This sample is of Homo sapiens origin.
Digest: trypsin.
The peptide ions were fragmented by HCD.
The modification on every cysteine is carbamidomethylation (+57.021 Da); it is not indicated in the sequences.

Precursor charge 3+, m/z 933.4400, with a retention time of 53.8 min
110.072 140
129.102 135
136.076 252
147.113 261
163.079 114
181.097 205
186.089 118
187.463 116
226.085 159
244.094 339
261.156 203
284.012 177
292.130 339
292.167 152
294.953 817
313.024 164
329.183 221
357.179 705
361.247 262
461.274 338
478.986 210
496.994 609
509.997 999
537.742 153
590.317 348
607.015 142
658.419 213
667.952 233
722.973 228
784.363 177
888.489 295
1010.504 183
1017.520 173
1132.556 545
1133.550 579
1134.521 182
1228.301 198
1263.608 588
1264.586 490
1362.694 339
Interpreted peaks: int. NLE 357.179, y11 1263.608, y10 iso1 1133.550, y10 1132.556, y5 590.317, b2 292.130, y4 461.274, y8 888.489, y1 147.113, imm. Y 136.076, y2 261.156, y9 1017.520, y1-H2O 129.102
Likeliest peptide: YQEKDINASENGSVMDEANLESLNK
Conf.: probable
Precursor error: +9.6 ppm | Matched intensity: 39% | Protein: Solute carrier organic anion transporter family member 1B1 (SLCO1B1, Q9Y6L6) | Location: 651-675 | Species: Homo sapiens | Observed mass: 2797.298 Da